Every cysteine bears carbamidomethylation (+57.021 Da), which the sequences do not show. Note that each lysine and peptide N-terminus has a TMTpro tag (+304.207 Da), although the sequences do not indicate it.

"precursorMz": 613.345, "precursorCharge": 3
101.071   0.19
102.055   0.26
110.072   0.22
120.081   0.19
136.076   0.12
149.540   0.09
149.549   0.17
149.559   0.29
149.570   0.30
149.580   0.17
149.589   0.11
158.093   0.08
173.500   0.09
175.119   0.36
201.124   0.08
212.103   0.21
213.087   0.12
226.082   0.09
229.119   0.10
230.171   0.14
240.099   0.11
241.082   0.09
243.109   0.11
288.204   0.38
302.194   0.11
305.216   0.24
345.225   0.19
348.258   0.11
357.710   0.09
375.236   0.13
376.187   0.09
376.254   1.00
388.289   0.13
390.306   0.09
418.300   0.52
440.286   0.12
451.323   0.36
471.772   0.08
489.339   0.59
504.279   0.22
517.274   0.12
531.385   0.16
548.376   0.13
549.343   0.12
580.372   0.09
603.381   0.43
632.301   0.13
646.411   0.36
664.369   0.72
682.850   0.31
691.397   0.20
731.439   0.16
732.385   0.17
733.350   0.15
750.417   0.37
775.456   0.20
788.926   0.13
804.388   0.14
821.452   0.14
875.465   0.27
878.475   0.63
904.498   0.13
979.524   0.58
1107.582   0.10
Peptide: AINQQTGAFVEISR
Conf.: 99%
Formula: C74[13C]7H133N21[15N]2O25 | Matched intensity: 42% | Backbone bonds with an ion: 11 of 13 | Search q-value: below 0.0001 | Source protein: Far upstream element-binding protein 2 (Khsrp, Q3U0V1) | Protein's organism: Mus musculus | Precursor neutral mass: 1837.013 Da
Annotated peaks: y1 175.119, y3 375.236, y4 504.279, y6 750.417, y7 821.452, y8 878.475, y9 979.524, y10 1107.582, b1 376.254, b2 489.339, b3 603.381, b4 731.439, y1-NH3 158.093, a1 348.258, FVE internal 376.187, Imm-Q 101.071, Imm-E 102.055, Imm-F 120.081, cleaved tag 305.216
Likely also present: LLDEEEATDNDLR, 3+, precursor 612.98. Ions: y2 288.204, y4 517.274, b2 531.385, y5 632.301, b3 646.411, y6 733.350, b4 775.456, y7 804.388, b5 904.498

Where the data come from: Taxonomy: Mus musculus. Protease: trypsin. The spectra come from Orbitrap Fusion, and fragmentation was by HCD.